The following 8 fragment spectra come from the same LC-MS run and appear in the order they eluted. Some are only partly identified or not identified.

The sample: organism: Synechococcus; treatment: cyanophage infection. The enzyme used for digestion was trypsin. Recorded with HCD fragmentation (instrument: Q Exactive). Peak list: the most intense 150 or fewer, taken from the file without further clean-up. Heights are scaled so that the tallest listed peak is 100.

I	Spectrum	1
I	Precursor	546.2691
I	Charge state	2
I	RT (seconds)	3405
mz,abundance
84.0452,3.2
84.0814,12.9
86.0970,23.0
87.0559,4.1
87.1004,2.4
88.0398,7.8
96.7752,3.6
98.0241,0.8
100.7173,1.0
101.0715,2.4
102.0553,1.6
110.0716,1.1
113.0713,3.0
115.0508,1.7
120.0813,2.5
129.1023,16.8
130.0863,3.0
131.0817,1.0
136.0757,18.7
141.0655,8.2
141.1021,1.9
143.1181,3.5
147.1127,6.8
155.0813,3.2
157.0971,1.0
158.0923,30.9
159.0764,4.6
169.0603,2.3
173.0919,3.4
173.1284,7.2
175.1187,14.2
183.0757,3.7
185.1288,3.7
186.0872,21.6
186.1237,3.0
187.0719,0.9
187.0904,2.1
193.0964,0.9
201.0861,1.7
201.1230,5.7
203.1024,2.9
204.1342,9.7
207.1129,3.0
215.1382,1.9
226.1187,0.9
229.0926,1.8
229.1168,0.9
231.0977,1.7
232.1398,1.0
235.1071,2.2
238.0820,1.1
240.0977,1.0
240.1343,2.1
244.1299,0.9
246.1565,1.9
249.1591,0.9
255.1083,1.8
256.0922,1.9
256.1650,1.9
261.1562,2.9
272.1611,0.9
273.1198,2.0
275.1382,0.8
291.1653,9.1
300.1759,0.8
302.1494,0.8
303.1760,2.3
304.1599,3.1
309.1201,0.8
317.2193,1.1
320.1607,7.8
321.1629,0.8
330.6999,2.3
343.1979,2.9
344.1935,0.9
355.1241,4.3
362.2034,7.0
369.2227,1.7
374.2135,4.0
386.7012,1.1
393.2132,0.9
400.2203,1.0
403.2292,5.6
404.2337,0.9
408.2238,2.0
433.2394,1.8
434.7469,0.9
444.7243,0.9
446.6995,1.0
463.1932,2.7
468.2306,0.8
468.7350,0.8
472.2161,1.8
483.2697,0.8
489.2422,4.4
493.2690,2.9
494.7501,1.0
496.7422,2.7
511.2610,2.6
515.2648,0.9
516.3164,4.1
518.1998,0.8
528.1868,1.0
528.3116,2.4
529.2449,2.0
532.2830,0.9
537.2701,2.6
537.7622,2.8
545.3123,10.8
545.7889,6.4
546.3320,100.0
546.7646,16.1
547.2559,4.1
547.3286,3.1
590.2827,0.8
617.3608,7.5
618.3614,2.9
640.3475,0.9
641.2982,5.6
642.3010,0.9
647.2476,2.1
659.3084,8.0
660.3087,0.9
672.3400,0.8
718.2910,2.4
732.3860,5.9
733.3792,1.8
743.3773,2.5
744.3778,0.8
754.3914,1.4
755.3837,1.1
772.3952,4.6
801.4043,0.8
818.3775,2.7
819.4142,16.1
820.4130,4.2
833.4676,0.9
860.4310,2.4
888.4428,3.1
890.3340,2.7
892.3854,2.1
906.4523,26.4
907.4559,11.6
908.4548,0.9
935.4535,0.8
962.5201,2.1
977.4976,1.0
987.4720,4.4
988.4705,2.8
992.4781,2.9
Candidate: NASSDTIVER
Confidence: 0.99
Runners-up: none close
Modifications: none
Bond coverage: 9 of 9
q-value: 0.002
Ion assignments:
84.0452 imm(E-H2O)
86.0970 imm(L/I)
87.0559 a1
87.1004 imm(L/I) M+1
88.0398 imm(D)
102.0553 imm(E)
158.0923 a2
169.0603 b2-NH3
175.1187 y1
186.0872 b2
187.0904 b2 M+1
255.1083 b3-H2O
256.0922 b3-NH3
273.1198 b3
300.1759 y5-H2O++
304.1599 y2
403.2292 y3
404.2337 y3 M+1
444.7243 y8-H2O++
489.2422 y9++
516.3164 y4
537.2701 prec-H2O++
537.7622 prec-NH3++
617.3608 y5
618.3614 y5 M+1
732.3860 y6
801.4043 y7-H2O
819.4142 y7
820.4130 y7 M+1
888.4428 y8-H2O
906.4523 y8
907.4559 y8 M+1
908.4548 y8 M+2
977.4976 y9

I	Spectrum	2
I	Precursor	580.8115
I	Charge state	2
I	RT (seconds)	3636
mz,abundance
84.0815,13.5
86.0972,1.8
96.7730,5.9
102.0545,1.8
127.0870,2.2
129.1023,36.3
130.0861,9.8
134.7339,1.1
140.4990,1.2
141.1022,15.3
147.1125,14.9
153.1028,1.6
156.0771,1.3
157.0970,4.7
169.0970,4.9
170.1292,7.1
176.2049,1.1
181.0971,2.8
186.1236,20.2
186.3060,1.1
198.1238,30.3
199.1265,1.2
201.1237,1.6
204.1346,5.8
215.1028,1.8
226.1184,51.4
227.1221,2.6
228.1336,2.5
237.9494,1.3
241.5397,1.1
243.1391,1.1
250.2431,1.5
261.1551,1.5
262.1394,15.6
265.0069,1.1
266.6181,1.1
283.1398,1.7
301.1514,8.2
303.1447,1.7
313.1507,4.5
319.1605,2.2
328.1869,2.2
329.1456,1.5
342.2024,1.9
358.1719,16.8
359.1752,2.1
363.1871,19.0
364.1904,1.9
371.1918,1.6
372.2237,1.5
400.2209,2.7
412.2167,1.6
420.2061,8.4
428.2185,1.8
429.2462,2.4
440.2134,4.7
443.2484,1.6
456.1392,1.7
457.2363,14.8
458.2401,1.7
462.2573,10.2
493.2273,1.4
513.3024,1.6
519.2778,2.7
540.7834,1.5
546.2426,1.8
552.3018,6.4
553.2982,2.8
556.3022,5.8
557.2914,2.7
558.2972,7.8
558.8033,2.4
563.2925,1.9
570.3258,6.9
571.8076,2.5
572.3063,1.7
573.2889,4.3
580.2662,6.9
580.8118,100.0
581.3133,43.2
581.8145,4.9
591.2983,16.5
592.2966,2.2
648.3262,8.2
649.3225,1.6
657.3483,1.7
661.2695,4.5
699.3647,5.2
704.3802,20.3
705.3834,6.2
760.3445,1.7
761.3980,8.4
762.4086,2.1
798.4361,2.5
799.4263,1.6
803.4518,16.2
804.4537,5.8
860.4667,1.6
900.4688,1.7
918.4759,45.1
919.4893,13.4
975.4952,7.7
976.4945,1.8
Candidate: [Carbamidomethyl]-GKDVIEVTDK
Confidence: 0.45
Runners-up: GK[Carbamidomethyl]DVIEVTDK (prob. 0.20); GKD[Carbamidomethyl]VIEVTDK (prob. 0.10)
The fragments leave the site open.
Ion assignments (best match):
84.0815 imm(K-NH3)
86.0972 imm(L/I)
102.0545 imm(E)
129.1023 y1-H2O
130.0861 y1-NH3
147.1125 y1
201.1237 internal VT
215.1028 internal DV
226.1184 b2-NH3
227.1221 b2-NH3 M+1
262.1394 y2
328.1869 internal DVI
342.2024 internal VIE
358.1719 b3
359.1752 b3 M+1
363.1871 y3
364.1904 y3 M+1
429.2462 a4
440.2134 b4-NH3
443.2484 internal IEVT
457.2363 b4
458.2401 b4 M+1
462.2573 y4
553.2982 b5-NH3
570.3258 b5
571.8076 prec-H2O++
572.3063 prec-H2O++ M+1
573.2889 y5-H2O
580.8118 prec++
581.3133 prec++ M+1
581.8145 prec++ M+2
591.2983 y5
592.2966 y5 M+1
699.3647 b6
704.3802 y6
705.3834 y6 M+1
798.4361 b7
803.4518 y7
804.4537 y7 M+1
900.4688 y8-H2O
918.4759 y8

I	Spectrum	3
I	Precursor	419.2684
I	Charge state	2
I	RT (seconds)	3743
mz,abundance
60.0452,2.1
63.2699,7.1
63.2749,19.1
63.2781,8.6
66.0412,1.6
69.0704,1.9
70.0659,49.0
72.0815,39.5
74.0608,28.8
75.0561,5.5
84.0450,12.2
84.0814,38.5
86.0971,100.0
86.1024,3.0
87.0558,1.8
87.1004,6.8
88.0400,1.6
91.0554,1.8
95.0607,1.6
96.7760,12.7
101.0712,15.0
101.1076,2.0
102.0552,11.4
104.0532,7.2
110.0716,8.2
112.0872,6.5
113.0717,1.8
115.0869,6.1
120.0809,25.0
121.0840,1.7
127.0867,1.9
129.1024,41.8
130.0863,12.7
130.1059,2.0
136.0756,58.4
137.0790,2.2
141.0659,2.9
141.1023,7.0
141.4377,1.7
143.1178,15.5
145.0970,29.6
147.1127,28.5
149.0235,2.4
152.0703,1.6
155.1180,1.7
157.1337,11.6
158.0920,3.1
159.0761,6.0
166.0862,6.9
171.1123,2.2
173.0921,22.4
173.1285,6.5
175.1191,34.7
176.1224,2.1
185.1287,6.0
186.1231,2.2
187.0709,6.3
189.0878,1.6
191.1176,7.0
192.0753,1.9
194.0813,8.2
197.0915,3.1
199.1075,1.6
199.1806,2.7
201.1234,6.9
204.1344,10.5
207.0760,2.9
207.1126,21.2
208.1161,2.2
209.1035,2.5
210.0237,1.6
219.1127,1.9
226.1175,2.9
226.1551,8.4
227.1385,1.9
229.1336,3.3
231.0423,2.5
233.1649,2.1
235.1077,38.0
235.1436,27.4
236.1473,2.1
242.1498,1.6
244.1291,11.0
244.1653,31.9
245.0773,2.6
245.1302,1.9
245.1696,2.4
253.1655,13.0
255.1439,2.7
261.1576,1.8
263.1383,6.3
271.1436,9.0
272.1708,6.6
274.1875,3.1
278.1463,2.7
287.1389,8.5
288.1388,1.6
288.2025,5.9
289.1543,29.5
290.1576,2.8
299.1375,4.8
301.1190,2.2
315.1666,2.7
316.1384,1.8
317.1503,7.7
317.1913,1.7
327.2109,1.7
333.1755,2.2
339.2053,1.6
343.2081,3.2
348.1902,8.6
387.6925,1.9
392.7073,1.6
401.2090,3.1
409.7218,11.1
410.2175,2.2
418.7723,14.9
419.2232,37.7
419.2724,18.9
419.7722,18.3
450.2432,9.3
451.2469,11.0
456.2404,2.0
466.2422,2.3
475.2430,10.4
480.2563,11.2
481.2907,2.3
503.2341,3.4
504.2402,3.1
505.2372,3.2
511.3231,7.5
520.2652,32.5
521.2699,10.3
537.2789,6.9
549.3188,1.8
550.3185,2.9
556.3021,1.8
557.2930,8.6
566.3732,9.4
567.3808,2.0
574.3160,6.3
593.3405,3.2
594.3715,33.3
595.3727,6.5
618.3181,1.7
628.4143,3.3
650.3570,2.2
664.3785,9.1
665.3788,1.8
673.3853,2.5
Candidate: [Carbamidomethyl]-LRPGLPK
Confidence: 0.45
Runners-up: none close
Ion assignments:
70.0659 imm(P)
84.0814 imm(K-NH3)
86.0971 imm(L/I)
87.1004 imm(L/I) M+1
101.1076 imm(K)
112.0872 imm(R-NH3)
129.1024 y1-H2O
130.0863 y1-NH3
130.1059 y1-H2O M+1
143.1178 a1
147.1127 y1
171.1123 b1
226.1551 y2-H2O
227.1385 y2-NH3
244.1653 y2
245.1696 y2 M+1
327.2109 b2
481.2907 b4
511.3231 y5
566.3732 a5
567.3808 a5 M+1
594.3715 b5
595.3727 b5 M+1

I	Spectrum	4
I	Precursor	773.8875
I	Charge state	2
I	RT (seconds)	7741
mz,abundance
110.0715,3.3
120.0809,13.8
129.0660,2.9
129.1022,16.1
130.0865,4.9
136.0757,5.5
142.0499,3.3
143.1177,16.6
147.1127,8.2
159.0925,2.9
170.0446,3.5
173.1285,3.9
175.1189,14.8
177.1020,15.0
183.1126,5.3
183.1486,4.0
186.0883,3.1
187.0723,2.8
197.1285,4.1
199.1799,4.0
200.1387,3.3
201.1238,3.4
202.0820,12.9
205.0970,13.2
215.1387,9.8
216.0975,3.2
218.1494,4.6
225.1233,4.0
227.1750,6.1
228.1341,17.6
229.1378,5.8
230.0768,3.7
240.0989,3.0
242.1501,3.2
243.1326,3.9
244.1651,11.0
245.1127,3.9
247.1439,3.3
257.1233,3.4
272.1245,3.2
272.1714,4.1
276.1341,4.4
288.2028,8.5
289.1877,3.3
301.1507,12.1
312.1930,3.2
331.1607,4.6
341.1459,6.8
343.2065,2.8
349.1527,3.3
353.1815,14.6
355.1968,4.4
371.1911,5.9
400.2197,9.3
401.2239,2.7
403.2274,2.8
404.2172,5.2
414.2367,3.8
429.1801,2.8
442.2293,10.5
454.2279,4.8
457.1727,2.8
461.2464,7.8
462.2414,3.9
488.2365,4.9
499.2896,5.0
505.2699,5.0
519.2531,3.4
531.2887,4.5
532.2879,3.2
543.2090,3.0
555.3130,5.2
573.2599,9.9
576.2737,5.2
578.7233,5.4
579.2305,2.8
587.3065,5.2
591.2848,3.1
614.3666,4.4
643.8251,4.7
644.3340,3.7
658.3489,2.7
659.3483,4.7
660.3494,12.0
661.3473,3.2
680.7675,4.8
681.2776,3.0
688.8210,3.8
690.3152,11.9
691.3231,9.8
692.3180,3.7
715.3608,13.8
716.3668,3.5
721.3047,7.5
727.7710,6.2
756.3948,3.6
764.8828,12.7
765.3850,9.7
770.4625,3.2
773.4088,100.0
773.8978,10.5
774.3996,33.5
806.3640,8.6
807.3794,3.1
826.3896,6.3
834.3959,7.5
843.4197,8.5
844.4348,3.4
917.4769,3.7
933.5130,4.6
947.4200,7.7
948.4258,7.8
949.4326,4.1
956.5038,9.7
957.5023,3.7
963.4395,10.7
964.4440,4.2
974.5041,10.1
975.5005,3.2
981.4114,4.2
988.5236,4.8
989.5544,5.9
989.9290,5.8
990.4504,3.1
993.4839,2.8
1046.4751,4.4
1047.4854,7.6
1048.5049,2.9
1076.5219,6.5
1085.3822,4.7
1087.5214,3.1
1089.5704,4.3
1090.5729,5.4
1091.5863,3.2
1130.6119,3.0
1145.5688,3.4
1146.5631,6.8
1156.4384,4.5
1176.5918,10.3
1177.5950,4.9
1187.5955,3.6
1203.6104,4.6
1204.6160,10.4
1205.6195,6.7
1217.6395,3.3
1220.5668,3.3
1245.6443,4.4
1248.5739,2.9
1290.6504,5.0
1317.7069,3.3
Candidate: unidentified

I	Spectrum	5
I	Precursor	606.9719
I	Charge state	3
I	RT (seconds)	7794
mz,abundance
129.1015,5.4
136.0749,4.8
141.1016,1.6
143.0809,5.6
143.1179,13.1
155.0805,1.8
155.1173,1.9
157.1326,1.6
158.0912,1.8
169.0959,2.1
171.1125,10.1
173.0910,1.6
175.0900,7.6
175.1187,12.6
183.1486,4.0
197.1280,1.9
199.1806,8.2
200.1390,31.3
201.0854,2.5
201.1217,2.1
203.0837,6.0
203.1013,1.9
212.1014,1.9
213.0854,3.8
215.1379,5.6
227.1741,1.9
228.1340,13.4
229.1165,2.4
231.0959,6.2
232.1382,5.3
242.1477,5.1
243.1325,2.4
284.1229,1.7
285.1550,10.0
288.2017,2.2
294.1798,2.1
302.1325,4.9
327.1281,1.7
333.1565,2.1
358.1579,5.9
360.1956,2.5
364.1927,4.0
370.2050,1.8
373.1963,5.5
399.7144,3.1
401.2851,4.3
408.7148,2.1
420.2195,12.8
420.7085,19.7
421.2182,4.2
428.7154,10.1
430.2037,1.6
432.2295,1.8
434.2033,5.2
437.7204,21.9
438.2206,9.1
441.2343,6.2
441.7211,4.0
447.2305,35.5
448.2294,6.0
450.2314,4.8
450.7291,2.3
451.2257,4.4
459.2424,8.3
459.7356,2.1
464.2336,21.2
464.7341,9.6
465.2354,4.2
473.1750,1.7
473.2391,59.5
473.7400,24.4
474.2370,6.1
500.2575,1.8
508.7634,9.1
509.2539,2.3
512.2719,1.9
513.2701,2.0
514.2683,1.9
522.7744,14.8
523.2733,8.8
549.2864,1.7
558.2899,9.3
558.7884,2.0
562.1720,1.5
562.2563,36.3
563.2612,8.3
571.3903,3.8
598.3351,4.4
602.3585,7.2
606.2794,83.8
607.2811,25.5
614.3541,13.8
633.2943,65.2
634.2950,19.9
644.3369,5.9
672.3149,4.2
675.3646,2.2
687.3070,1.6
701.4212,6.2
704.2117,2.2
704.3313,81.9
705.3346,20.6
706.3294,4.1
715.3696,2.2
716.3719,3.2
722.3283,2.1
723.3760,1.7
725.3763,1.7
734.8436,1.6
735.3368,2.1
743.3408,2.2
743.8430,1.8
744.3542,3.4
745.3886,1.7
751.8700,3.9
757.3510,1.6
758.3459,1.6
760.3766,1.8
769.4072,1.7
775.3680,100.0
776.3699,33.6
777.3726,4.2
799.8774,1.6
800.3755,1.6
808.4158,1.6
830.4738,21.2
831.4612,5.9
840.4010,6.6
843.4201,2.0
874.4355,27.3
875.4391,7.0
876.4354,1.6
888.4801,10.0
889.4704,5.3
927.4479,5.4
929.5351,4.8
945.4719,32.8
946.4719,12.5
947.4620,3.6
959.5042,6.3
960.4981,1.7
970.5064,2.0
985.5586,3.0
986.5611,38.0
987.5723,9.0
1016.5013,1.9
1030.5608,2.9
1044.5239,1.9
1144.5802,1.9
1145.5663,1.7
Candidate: [Carbamidomethyl]-M[Oxidation]KTPLTEAVAAADSQGR
Confidence: 0.60
Runners-up: M[Oxidation]K[Carbamidomethyl]TPLTEAVAAADSQGR (prob. 0.15)
The fragments leave the site open.
Ion assignments (best match):
143.0809 internal AA
143.1179 internal AV-CO
158.0912 y1-NH3
171.1125 internal AV
173.0910 internal EA-CO
175.1187 y1
197.1280 internal LT-H2O
201.0854 internal EA
203.1013 internal TE-CO
213.0854 internal TE-H2O
215.1379 internal LT
231.0959 internal TE
232.1382 y2
242.1477 internal AVA
284.1229 internal TEA-H2O
302.1325 internal TEA
333.1565 b2
360.1956 y3
364.1927 b6-H2O++
370.2050 b3-CH4SO
373.1963 b6++
428.7154 b7-H2O++
430.2037 y4-NH3
434.2033 b3
437.7204 b7++
438.2206 b7++ M+1
441.2343 internal PLTE
447.2305 y4
448.2294 y4 M+1
464.2336 b8-H2O++
464.7341 b8-H2O++ M+1
465.2354 b8-H2O++ M+2
473.2391 b8++
473.7400 b8++ M+1
474.2370 b8++ M+2
512.2719 internal PLTEA
522.7744 b9++
523.2733 b9++ M+1
549.2864 b10-H2O++
558.2899 b10++
558.7884 b10++ M+1
562.2563 y5
563.2612 y5 M+1
633.2943 y6
634.2950 y6 M+1
644.3369 b5
687.3070 y7-NH3
704.3313 y7
705.3346 y7 M+1
745.3886 b6
757.3510 y8-H2O
775.3680 y8
776.3699 y8 M+1
777.3726 y8 M+2
874.4355 b7
875.4391 b7 M+1
876.4354 b7 M+2
927.4479 b8-H2O
945.4719 b8
946.4719 b8 M+1
1044.5239 b9

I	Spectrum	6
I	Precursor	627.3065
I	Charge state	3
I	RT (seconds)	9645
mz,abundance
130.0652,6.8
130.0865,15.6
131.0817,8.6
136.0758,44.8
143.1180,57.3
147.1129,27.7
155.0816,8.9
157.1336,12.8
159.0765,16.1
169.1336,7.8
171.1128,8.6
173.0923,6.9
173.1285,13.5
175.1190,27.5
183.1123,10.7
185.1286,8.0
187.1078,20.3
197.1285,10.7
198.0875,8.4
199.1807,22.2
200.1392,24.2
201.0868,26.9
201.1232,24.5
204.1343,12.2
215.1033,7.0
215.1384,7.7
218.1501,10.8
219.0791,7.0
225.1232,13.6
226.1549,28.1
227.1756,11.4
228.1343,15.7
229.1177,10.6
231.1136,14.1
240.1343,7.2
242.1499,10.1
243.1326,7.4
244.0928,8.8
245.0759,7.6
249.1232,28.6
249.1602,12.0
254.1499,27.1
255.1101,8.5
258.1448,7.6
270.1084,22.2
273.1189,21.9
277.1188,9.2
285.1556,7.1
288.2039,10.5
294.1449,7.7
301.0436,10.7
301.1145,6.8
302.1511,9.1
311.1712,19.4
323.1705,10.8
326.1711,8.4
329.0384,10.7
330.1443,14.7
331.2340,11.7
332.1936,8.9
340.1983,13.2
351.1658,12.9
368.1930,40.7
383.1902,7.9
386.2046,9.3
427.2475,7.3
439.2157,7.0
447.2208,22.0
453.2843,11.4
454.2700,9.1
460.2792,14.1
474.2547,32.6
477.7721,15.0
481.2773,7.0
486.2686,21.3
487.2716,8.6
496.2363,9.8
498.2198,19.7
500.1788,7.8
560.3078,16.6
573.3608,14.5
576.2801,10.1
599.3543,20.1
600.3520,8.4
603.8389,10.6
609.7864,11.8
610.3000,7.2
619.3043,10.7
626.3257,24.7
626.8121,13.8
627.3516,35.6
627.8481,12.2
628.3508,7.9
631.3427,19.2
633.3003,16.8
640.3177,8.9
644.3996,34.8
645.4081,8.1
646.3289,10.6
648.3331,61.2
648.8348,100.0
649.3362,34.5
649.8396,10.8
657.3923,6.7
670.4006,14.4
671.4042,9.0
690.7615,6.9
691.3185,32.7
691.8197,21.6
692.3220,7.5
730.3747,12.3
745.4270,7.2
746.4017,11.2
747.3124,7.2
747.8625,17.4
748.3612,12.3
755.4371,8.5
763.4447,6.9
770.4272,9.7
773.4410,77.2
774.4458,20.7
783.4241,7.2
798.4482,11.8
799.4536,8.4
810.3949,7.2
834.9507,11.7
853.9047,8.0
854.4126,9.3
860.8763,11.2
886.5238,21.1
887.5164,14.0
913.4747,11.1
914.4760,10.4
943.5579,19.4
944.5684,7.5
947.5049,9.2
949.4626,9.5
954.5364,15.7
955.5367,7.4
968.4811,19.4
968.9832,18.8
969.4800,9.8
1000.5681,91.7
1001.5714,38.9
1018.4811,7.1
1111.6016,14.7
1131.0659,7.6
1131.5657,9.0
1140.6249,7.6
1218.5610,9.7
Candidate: TGNLLYDEDLLHYE[Carbamidomethyl]K
Confidence: 0.35
Runners-up: TGNLLYDEDLLHYEK[Carbamidomethyl] (prob. 0.25); TGNLLYDEDLLH[Carbamidomethyl]YEK (prob. 0.15)
The fragments leave the site open.
Ion assignments (best match):
130.0865 y1-NH3
131.0817 a2
136.0758 imm(Y)
147.1129 y1
159.0765 b2
255.1101 b3-H2O
273.1189 b3
368.1930 b4-H2O
386.2046 b4
481.2773 b5-H2O
496.2363 y3
609.7864 y9++
633.3003 y4
691.3185 y10++
691.8197 y10++ M+1
692.3220 y10++ M+2
747.8625 y11++
748.3612 y11++ M+1
1218.5610 y9

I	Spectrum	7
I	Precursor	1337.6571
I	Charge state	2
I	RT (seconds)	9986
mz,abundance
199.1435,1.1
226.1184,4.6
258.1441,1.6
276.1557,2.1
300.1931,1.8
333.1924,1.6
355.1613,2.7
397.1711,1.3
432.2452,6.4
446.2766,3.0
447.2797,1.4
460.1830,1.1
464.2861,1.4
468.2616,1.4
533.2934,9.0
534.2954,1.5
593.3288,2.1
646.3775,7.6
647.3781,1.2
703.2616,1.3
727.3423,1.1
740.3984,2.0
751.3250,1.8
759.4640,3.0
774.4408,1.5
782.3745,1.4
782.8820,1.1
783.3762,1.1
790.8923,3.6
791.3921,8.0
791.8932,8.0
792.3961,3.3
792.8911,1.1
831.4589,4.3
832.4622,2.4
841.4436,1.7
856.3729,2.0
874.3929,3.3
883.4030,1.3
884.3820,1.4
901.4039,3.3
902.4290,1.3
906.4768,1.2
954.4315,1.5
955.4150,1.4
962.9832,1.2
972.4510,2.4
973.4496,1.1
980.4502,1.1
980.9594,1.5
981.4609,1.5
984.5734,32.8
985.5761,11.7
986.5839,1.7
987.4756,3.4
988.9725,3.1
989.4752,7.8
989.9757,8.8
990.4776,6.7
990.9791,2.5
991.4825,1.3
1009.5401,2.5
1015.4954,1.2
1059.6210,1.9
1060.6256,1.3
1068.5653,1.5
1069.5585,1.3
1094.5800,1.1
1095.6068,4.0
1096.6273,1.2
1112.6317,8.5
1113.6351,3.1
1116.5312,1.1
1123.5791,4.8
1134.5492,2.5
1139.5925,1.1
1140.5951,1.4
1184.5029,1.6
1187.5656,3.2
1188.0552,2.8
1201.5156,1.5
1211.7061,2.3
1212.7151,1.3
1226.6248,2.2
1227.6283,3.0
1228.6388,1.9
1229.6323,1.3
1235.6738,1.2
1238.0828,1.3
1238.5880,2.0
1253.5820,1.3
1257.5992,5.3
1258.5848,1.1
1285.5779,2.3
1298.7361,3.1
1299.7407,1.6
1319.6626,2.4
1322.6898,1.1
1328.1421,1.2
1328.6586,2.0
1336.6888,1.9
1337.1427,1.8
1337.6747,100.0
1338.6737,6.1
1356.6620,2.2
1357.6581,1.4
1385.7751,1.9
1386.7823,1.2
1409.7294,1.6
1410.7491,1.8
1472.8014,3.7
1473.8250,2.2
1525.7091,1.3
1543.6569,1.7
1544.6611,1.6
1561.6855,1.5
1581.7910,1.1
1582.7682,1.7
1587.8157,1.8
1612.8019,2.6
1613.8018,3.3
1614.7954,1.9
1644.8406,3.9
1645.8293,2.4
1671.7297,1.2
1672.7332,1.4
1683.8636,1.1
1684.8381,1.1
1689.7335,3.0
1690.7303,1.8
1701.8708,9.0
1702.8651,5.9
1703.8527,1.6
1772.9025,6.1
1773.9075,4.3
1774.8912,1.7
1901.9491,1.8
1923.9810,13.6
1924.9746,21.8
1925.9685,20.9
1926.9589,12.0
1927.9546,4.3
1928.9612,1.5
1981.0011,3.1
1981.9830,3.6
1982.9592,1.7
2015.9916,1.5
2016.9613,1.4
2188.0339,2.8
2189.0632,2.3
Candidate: VVTWGDNEAGGDSSSVQPQLLTGVEK as its M+1 isotope
Confidence: 0.99
Runners-up: none close
Modifications: none
Bond coverage: 20 of 25
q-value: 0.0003
Ion assignments:
199.1435 b2
226.1184 internal QP
258.1441 y2-H2O
276.1557 y2
300.1931 b3
432.2452 y4
460.1830 internal TWGD
468.2616 b4-H2O
533.2934 y5
534.2954 y5 M+1
646.3775 y6
647.3781 y6 M+1
759.4640 y7
883.4030 b8-H2O
884.3820 b8-NH3
901.4039 b8
954.4315 b9-H2O
955.4150 b9-NH3
972.4510 b9
973.4496 b9 M+1
984.5734 y9
985.5761 y9 M+1
986.5839 y9 M+2
1095.6068 y10-NH3
1112.6317 y10
1113.6351 y10 M+1
1184.5029 b12-NH3
1187.5656 y23++
1201.5156 b12
1211.7061 y11
1212.7151 y11 M+1
1238.0828 y24++
1238.5880 y24++ M+1
1298.7361 y12
1299.7407 y12 M+1
1328.1421 prec-H2O++
1385.7751 y13
1386.7823 y13 M+1
1472.8014 y14
1543.6569 b16-H2O
1544.6611 b16-H2O M+1
1561.6855 b16
1587.8157 y15
1644.8406 y16
1671.7297 b17-H2O
1672.7332 b17-NH3
1683.8636 y17-H2O
1684.8381 y17-NH3
1689.7335 b17
1690.7303 b17 M+1
1701.8708 y17
1702.8651 y17 M+1
1772.9025 y18
1773.9075 y18 M+1
1901.9491 y19
2015.9916 y20
2188.0339 y22

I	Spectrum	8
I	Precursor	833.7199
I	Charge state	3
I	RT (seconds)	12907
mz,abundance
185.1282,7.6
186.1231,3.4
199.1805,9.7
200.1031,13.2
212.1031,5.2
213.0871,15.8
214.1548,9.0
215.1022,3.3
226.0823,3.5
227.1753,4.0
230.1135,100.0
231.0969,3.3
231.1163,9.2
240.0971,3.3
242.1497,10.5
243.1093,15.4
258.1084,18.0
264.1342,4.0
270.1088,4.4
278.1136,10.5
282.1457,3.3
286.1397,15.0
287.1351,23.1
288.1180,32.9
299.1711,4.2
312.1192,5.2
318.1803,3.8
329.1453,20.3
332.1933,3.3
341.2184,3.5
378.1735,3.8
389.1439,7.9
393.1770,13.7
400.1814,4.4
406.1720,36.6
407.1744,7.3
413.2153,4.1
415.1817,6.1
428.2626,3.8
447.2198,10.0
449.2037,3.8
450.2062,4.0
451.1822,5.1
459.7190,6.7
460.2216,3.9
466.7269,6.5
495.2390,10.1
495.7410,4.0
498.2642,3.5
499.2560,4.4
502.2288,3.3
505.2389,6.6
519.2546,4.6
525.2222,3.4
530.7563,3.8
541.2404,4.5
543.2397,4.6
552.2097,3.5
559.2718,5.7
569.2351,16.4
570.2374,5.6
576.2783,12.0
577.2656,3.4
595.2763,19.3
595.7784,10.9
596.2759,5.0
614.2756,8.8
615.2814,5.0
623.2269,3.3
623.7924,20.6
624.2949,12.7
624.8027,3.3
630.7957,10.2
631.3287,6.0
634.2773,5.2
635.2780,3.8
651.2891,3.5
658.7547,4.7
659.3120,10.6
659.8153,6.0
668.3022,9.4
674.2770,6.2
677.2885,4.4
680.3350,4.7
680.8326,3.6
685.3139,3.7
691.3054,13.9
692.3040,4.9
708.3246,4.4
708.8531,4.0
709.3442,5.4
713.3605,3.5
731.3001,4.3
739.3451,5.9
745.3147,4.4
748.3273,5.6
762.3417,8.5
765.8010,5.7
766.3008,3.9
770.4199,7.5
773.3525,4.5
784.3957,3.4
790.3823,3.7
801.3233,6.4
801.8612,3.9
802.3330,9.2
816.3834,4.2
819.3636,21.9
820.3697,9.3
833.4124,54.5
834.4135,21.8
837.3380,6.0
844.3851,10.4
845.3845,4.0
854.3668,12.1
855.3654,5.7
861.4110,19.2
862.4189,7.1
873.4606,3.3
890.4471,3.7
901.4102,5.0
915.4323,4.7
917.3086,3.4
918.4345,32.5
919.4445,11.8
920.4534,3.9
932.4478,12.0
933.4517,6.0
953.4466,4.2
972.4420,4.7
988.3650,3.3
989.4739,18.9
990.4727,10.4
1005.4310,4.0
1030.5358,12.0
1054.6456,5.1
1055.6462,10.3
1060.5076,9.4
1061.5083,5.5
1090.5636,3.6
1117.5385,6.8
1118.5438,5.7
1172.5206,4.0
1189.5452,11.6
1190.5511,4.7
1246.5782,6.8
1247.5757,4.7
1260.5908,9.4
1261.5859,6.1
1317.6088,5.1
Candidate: LAGNYDQVAQEAVDAVYNQYPNG
Confidence: 0.99
Runners-up: none close
Modifications: none
Bond coverage: 11 of 22
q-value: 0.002
Ion assignments:
185.1282 b2
214.1548 a3
242.1497 b3
270.1088 y3-NH3
287.1351 y3
502.2288 b5-NH3
519.2546 b5
634.2773 b6
635.2780 b6 M+1
745.3147 b7-NH3
762.3417 b7
833.4124 a8
834.4135 a8 M+1
844.3851 b8-NH3
845.3845 b8-NH3 M+1
861.4110 b8
862.4189 b8 M+1
932.4478 b9
933.4517 b9 M+1
1060.5076 b10
1061.5083 b10 M+1
1172.5206 b11-NH3
1189.5452 b11
1190.5511 b11 M+1
1260.5908 b12
1261.5859 b12 M+1